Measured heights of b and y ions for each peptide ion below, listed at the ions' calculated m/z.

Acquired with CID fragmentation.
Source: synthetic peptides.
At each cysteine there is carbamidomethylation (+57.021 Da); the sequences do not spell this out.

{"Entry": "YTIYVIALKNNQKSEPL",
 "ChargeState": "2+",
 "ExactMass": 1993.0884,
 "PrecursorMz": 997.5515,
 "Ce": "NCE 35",
 "peaks": [[883.478, 1000, "b15++"], [1057.564, 260, "y9+"], [1241.685, 260, "y11+"], [929.469, 190, "y8+"], [1354.769, 180, "y12+"], [1170.648, 170, "y10+"], [1765.948, 150, "b15+"], [824.455, 140, "b7+"], [865.496, 130, "y15++"], [818.956, 120, "b14++"], [1421.779, 100, "b12+"], [640.334, 90, "b5+"], [701.383, 90, "y6+"], [937.539, 90, "b8+"], [753.418, 80, "b6+"], [1549.874, 80, "b13+"], [573.324, 70, "y5+"], [711.393, 70, "b12++"], [808.954, 70, "y14++"], [932.004, 70, "b16++"], [1179.677, 60, "b10+"], [541.266, 50, "b4+"], [815.426, 50, "y7+"], [1293.720, 50, "b11+"], [1453.837, 50, "y13+"], [378.202, 30, "b3+"], [775.440, 30, "b13++"], [590.342, 20, "b10++"], [727.422, 20, "y13++"], [916.020, 20, "y16++"], [1636.906, 20, "b14+"], [677.888, 10, "y12++"], [1065.634, 10, "b9+"], [1616.901, 10, "y14+"]]}

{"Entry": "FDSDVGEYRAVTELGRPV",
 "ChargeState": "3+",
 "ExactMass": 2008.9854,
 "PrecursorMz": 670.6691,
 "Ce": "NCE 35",
 "peaks": [[874.452, 1000, "y16++"], [723.889, 660, "y13++"], [771.436, 380, "y7+"], [428.262, 370, "y4+"], [773.423, 330, "y14++"], [791.873, 280, "b14++"], [898.434, 220, "b16++"], [621.251, 180, "b6+"], [541.346, 160, "y5+"], [564.230, 160, "b5+"], [830.936, 160, "y15++"], [931.966, 150, "y17++"], [620.286, 140, "b11++"], [630.857, 140, "y11++"], [735.331, 140, "b13++"], [695.378, 90, "y12++"], [263.103, 80, "b2+"], [570.751, 70, "b10++"], [465.162, 60, "b4+"], [549.325, 60, "y10++"], [215.139, 50, "y2+"], [750.294, 40, "b7+"], [1239.564, 40, "b11+"], [386.222, 30, "y7++"], [535.233, 30, "b9++"], [941.541, 30, "y9+"], [350.135, 20, "b3+"], [371.240, 20, "y3+"], [870.504, 20, "y8+"], [1140.496, 20, "b10+"], [913.357, 10, "b8+"]]}

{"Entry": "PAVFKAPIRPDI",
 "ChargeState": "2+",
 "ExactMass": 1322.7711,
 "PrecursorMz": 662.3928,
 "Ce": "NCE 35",
 "peaks": [[781.457, 1000, "y7+"], [710.420, 900, "y6+"], [596.846, 780, "b11++"], [614.366, 470, "b6+"], [909.552, 390, "y8+"], [1056.620, 290, "y9+"], [543.329, 270, "b5+"], [711.419, 260, "b7+"], [268.166, 220, "b3+"], [415.234, 220, "b4+"], [578.348, 190, "y10++"], [980.604, 90, "b9+"], [500.283, 80, "y4+"], [455.279, 60, "y8++"], [490.806, 60, "b9++"], [824.503, 50, "b8+"], [344.182, 40, "y3+"], [528.814, 40, "y9++"], [613.367, 40, "y5+"], [1155.688, 30, "y10+"], [539.332, 20, "b10++"]]}

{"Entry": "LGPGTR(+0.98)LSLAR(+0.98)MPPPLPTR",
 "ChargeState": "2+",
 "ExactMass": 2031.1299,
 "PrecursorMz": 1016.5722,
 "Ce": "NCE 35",
 "peaks": [[777.462, 1000, "y7+"], [1255.683, 320, "b12+"], [908.502, 250, "y8+"], [931.519, 130, "y17++"], [680.409, 90, "y6+"], [1065.587, 90, "y9+"], [1136.625, 90, "y10+"], [1336.741, 90, "y12+"], [373.219, 60, "y3+"], [1449.825, 60, "y13+"], [896.520, 50, "b9+"], [967.557, 50, "b10+"], [1249.708, 50, "y11+"], [1659.925, 40, "b16+"], [1124.642, 30, "b11+"], [1546.841, 30, "b15+"], [583.320, 20, "b6+"], [960.030, 20, "y18++"], [1352.735, 20, "b13+"], [773.924, 10, "b15++"], [1858.026, 10, "b18+"]]}

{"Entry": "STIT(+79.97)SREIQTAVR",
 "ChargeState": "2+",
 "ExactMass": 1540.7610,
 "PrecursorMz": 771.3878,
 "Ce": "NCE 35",
 "peaks": [[530.299, 1000, "y9++"], [599.279, 90, "b10++"], [486.783, 80, "y8++"], [677.348, 60, "y11++"], [687.415, 60, "y6+"], [574.331, 50, "y5+"], [726.318, 50, "b6+"], [727.872, 50, "y12++"], [816.457, 50, "y7+"], [620.806, 40, "y10++"], [684.332, 40, "b12++"], [446.272, 20, "y4+"], [968.445, 20, "b8+"], [1367.657, 20, "b12+"], [345.224, 10, "y3+"], [634.798, 10, "b11++"], [855.361, 10, "b7+"], [1059.591, 10, "y9+"]]}

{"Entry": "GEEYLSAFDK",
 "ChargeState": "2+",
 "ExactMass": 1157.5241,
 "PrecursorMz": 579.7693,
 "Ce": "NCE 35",
 "peaks": [[567.277, 1000, "y5+"], [680.361, 650, "y6+"], [843.425, 570, "y7+"], [972.467, 510, "y8+"], [480.245, 380, "y4+"], [592.261, 330, "b5+"], [409.208, 220, "y3+"], [479.177, 200, "b4+"], [679.293, 200, "b6+"], [187.071, 190, "b2+"], [316.114, 190, "b3+"], [486.737, 170, "y8++"], [750.330, 110, "b7+"], [897.399, 100, "b8+"], [262.140, 90, "y2+"], [1012.426, 70, "b9+"], [551.259, 20, "y9++"]]}

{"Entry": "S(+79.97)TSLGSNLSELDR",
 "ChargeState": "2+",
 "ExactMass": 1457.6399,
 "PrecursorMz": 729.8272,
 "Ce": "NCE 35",
 "peaks": [[990.485, 1000, "y9+"], [619.305, 490, "y5+"], [595.804, 360, "y11++"], [933.464, 250, "y8+"], [846.432, 240, "y7+"], [403.230, 200, "y3+"], [532.273, 190, "y4+"], [1103.569, 190, "y10+"], [269.053, 110, "b2+"], [290.146, 110, "y2+"], [840.350, 110, "b8+"], [356.085, 90, "b3+"], [1190.601, 60, "y11+"], [1284.536, 60, "b12+"], [469.169, 50, "b4+"], [1056.425, 50, "b10+"], [423.719, 40, "y7++"], [526.191, 40, "b5+"], [552.288, 40, "y10++"], [613.223, 30, "b6+"], [927.382, 30, "b9+"], [1169.509, 30, "b11+"], [646.328, 20, "y12++"]]}

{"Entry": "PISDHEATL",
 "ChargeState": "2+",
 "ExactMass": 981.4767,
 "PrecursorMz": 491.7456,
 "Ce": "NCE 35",
 "peaks": [[426.198, 1000, "b8++"], [772.347, 870, "y7+"], [750.342, 600, "b7+"], [375.674, 460, "b7++"], [851.389, 300, "b8+"], [233.150, 290, "y2+"], [211.144, 190, "b2+"], [679.305, 180, "b6+"], [340.156, 130, "b6++"], [550.262, 130, "b5+"], [885.431, 100, "y8+"], [570.288, 50, "y5+"], [413.203, 40, "b4+"], [304.187, 30, "y3+"], [433.229, 30, "y4+"], [685.315, 30, "y6+"], [275.635, 20, "b5++"], [298.176, 20, "b3+"]]}

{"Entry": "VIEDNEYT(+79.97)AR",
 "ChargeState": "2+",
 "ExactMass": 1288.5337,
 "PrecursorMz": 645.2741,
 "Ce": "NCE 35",
 "peaks": [[1077.388, 1000, "y8+"], [590.233, 560, "y4+"], [948.346, 540, "y7+"], [539.198, 320, "y8++"], [213.160, 310, "b2+"], [833.319, 290, "y6+"], [427.170, 280, "y3+"], [246.156, 160, "y2+"], [700.315, 160, "b6+"], [457.229, 140, "b4+"], [595.740, 120, "y9++"], [719.276, 120, "y5+"], [863.378, 120, "b7+"], [342.202, 110, "b3+"], [571.272, 100, "b5+"], [1115.429, 50, "b9+"], [1190.473, 10, "y9+"]]}

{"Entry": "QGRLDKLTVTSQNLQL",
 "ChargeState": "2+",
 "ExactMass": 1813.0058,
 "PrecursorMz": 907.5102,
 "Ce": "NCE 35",
 "peaks": [[841.963, 1000, "b15++"], [1011.595, 684, "b9+"], [777.934, 526, "b14++"], [570.299, 500, "b5+"], [1244.721, 500, "y11+"], [811.478, 421, "b7+"], [803.426, 342, "y7+"], [843.481, 263, "y15++"], [1112.642, 237, "b10+"], [1003.542, 184, "y9+"], [698.394, 158, "b6+"], [702.378, 158, "y6+"], [721.392, 158, "b13++"], [814.970, 158, "y14++"], [615.346, 132, "y5+"], [1116.626, 132, "y10+"], [1327.733, 132, "b12+"], [622.864, 105, "y11++"], [1554.860, 105, "b14+"], [342.188, 79, "b3+"], [455.272, 79, "b4+"], [487.287, 79, "y4+"], [600.341, 79, "b11++"], [664.370, 79, "b12++"], [1199.674, 79, "b11+"], [680.378, 53, "y12++"], [736.920, 53, "y13++"], [1359.748, 53, "y12+"], [912.526, 26, "b8+"], [1441.776, 26, "b13+"], [1472.832, 26, "y13+"]]}

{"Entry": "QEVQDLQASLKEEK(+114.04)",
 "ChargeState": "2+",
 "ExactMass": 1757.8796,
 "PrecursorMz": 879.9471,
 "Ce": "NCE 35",
 "peaks": [[918.489, 1000, "y7+"], [847.452, 990, "y6+"], [647.336, 710, "y4+"], [1159.632, 510, "y9+"], [1046.548, 470, "y8+"], [760.420, 380, "y5+"], [1274.659, 320, "y10+"], [751.396, 310, "y12++"], [1498.738, 220, "b13+"], [261.156, 180, "y1+"], [357.177, 150, "b3+"], [519.241, 150, "y3+"], [815.918, 140, "y13++"], [841.405, 130, "b7+"], [390.198, 110, "y2+"], [713.346, 110, "b6+"], [912.442, 90, "b8+"], [1369.696, 90, "b12+"], [1402.717, 90, "y11+"], [1501.786, 90, "y12+"], [701.862, 80, "y11++"], [749.873, 80, "b13++"], [485.235, 70, "b4+"], [600.262, 70, "b5+"], [1240.653, 70, "b11+"], [1112.558, 60, "b10+"], [620.830, 40, "b11++"], [258.108, 30, "b2+"], [637.833, 30, "y10++"], [685.352, 30, "b12++"], [999.474, 30, "b9+"], [523.777, 10, "y8++"], [580.320, 10, "y9++"]]}

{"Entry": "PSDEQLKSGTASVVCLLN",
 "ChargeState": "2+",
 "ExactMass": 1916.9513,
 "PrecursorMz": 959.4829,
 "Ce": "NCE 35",
 "peaks": [[893.456, 1000, "b17++"], [942.453, 490, "b9+"], [1399.706, 410, "b14+"], [836.914, 400, "b16++"], [1114.537, 320, "b11+"], [670.304, 310, "b6+"], [885.431, 310, "b8+"], [875.466, 300, "y8+"], [798.399, 280, "b7+"], [1300.638, 250, "b13+"], [1248.662, 190, "y12+"], [780.372, 180, "b15++"], [1043.500, 160, "b10+"], [745.406, 150, "y14++"], [809.927, 140, "y15++"], [519.260, 130, "y4+"], [557.220, 130, "b5+"], [804.428, 130, "y7+"], [1120.567, 120, "y11+"], [1201.570, 120, "b12+"], [618.328, 110, "y5+"], [867.441, 100, "y16++"], [429.162, 90, "b4+"], [910.957, 90, "y17++"], [1361.746, 90, "y13+"], [1033.535, 70, "y10+"], [1489.804, 70, "y14+"], [557.772, 60, "b11++"], [601.288, 60, "b12++"], [1559.737, 60, "b15+"], [700.357, 50, "b14++"], [717.396, 50, "y6+"], [359.229, 40, "y3+"], [650.823, 40, "b13++"], [300.119, 30, "b3+"], [522.254, 20, "b10++"], [624.834, 20, "y12++"], [681.376, 20, "y13++"], [976.513, 20, "y9+"], [1618.847, 20, "y15+"], [1672.821, 20, "b16+"]]}

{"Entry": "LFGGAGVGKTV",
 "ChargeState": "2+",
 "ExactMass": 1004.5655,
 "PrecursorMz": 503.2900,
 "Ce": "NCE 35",
 "peaks": [[745.420, 1000, "y9+"], [404.250, 370, "y4+"], [560.340, 350, "y6+"], [446.240, 320, "b5+"], [261.160, 310, "b2+"], [444.751, 260, "b10++"], [787.446, 230, "b9+"], [602.330, 200, "b7+"], [446.748, 160, "y10++"], [219.134, 130, "y2+"], [888.494, 130, "b10+"], [688.399, 90, "y8+"], [631.377, 80, "y7+"], [892.489, 70, "y10+"], [318.181, 60, "b3+"], [347.229, 60, "y3+"], [375.203, 30, "b4+"], [659.351, 30, "b8+"], [373.214, 20, "y9++"], [394.227, 10, "b9++"]]}

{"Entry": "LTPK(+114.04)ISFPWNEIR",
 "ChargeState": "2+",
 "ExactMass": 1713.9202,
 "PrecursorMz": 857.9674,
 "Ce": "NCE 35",
 "peaks": [[750.902, 1000, "y11++"], [814.421, 100, "y6+"], [1048.521, 80, "y8+"], [1161.605, 40, "y9+"], [901.514, 30, "b7+"], [961.489, 30, "y7+"], [801.425, 20, "y12++"], [649.848, 10, "b10++"], [667.414, 10, "b5+"]]}